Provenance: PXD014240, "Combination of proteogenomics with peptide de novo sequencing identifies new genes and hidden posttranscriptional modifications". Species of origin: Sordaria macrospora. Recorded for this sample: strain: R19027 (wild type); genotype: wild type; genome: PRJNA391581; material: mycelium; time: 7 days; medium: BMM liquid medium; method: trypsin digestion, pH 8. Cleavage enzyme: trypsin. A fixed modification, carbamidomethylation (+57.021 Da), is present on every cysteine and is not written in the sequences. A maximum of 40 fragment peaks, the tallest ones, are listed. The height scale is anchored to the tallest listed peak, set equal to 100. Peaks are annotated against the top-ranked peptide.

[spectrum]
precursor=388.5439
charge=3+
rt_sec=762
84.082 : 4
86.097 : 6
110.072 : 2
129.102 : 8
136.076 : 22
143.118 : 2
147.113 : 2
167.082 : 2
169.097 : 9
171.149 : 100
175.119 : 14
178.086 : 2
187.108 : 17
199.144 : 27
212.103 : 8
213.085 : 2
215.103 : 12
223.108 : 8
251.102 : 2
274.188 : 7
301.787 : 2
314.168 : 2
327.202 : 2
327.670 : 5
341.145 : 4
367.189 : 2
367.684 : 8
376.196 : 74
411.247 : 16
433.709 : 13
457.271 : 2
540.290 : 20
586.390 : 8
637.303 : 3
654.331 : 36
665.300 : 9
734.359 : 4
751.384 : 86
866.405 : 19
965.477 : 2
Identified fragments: y1 at 175.119; y2 at 274.188; y3 at 411.247; y4 at 540.290; y5 at 654.331; y5^2 at 327.670; y6 at 751.384; y6^2 at 376.196; y7 at 866.405; y7^2 at 433.709; y8 at 965.477; b2 at 199.144; y5-17 at 637.303; y6-17 at 734.359; y6-18^2 at 367.189; y6-17^2 at 367.684; a2 at 171.149; int VD-28 at 187.108; int PN at 212.103; int DP at 213.085; int VD at 215.103; int PNE at 341.145; immonium H at 110.072
Matches: {"VVVDPNEHVR": "99%"}
Calculated monoisotopic mass: 1162.6095 Da | Precursor mass error: +0.3 ppm | Share of listed intensity explained: 84% | Bond coverage: 8 of 9 | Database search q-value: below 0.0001 | From protein: Nudix hydrolase domain-containing protein (SMACR_09214, A0A8S8ZK52) | Location: 168-177 | Observed mass: 1162.610 Da